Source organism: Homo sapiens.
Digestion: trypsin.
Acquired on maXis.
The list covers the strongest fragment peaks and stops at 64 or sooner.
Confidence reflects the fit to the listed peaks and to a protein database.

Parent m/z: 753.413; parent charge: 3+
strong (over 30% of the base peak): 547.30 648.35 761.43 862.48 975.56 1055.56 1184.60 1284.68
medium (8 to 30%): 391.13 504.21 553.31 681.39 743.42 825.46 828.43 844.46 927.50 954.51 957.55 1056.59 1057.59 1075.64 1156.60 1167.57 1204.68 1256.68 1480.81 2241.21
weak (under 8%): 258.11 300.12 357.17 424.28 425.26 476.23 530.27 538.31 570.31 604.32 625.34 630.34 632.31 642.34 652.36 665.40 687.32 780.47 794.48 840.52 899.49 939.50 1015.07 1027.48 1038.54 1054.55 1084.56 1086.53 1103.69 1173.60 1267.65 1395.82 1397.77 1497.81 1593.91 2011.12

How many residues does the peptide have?
It contains 19 residues.

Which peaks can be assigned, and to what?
{"547.30": "y4", "648.35": "y5", "761.43": "y6", "862.48": "y7", "975.56": "y8", "391.13": "b3", "504.21": "b4", "632.31": "b5", "828.43": "b7", "927.50": "b8", "1055.56": "b9", "1184.60": "b10", "642.34": "b11^2", "1497.81": "b13", "530.27": "y4-NH3", "630.34": "y5-H2O", "743.42": "y6-H2O", "844.46": "y7-H2O", "957.55": "y8-H2O", "2011.12": "y17-NH3", "1167.57": "b10-NH3", "1156.60": "a10", "357.17": "int(VQE)"}

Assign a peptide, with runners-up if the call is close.
TEC[Carbamidomethyl]IKPVVQEVLTITPFQR, 0.99